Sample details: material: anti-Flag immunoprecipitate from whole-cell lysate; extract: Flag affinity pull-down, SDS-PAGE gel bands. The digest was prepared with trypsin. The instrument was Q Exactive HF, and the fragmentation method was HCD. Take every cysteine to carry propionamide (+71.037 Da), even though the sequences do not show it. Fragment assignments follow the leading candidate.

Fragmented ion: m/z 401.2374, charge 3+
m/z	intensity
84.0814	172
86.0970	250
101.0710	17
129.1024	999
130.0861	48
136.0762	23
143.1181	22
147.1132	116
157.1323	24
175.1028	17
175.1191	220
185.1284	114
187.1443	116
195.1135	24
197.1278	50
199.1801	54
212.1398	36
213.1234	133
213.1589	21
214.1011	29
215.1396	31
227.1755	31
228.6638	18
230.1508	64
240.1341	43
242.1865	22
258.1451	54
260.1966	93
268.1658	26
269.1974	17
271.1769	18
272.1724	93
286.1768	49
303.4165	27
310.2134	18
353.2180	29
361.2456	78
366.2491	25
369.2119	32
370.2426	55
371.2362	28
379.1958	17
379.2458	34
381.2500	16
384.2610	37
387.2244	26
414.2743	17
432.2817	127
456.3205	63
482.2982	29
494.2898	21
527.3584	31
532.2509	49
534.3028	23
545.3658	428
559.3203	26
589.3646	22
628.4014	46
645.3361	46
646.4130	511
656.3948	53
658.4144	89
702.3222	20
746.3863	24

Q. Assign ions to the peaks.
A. 147.1132 y1 +K | 260.1966 y2 +I | 456.3205 y4 +PV | 228.6638 y4^2+ | 286.1768 y5^2+ +D | 494.2898 y8^2+ +RYP | 215.1396 b2 +TI | 371.2362 b3 +R | 534.3028 b4 +Y | 746.3863 b6 +PD | 129.1024 y1-18 | 130.0861 y1-17 | 242.1865 y2-18 | 197.1278 b2-18 | 187.1443 a2 | 84.0814 K-17 immonium | 86.0970 L/I immonium | 136.0762 Y immonium

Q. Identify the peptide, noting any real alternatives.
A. TIRYPDPVIK (99%)

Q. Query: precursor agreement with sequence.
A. Calculated m/z: 401.2362; error: +3.1 ppm.

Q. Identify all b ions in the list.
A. b2, b3, b4 and b6.

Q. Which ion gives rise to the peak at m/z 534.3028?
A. m/z 534.3028 is assigned as b4, that is, the first 4 residues (TIRY), charge 1+.

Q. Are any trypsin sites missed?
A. 1 found, after R3.